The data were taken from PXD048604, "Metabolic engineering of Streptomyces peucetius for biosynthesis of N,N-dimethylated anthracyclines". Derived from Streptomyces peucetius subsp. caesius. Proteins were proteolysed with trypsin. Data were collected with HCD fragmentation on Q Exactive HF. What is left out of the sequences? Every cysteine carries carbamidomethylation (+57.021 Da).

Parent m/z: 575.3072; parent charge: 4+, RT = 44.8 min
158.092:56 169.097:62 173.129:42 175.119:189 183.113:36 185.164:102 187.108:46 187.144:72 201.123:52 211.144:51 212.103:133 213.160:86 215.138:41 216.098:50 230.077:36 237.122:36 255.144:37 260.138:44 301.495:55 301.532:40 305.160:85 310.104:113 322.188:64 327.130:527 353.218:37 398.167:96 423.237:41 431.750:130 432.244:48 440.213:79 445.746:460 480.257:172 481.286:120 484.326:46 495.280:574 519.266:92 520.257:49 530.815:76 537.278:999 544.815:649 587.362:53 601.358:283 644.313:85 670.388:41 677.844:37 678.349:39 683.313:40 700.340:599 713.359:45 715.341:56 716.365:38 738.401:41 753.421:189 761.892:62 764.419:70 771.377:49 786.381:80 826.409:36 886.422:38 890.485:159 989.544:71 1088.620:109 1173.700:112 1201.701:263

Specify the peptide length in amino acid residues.
The peptide has 21 residues.

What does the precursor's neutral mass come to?
Taking the proton mass 1.00728 off the m/z and then multiplying by 4 gives 2297.200 Da.

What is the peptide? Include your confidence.
1. TLLRPGDHVVIPNDAYGGTFR: very high

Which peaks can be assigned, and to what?
ion	m/z
y1-NH3	158.092
y1	175.119
internal VI-CO	185.164
a2	187.144
internal IP	211.144
internal PN	212.103
internal VI	213.160
b2	215.138
internal GGT	216.098
internal ND	230.077
y5-H2O^2	260.138
y2-NH3	305.160
y2	322.188
internal PND	327.130
internal PNDA	398.167
y3	423.237
internal IPND	440.213
b8^2	445.746
y4	480.257
b4	484.326
b9^2	495.280
y5-H2O	519.266
y5-NH3	520.257
y5	537.278
b10^2	544.815
b11^2	601.358
y6-NH3	683.313
y6	700.340
b7	753.421
b14^2	764.419
y7	771.377
b8	890.485
b9	989.544
b10	1088.620
b11	1201.701

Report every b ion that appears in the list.
b2, b4, b7, b8, b9, b10, b11 and b14.

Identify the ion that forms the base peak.
You are looking at y5 at m/z 537.278, which corresponds to the last 5 residues (GGTFR), charge 1+.

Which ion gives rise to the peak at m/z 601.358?
For m/z 601.358, the assignment is b11^2: the first 11 residues (TLLRPGDHVVI), charge 2+.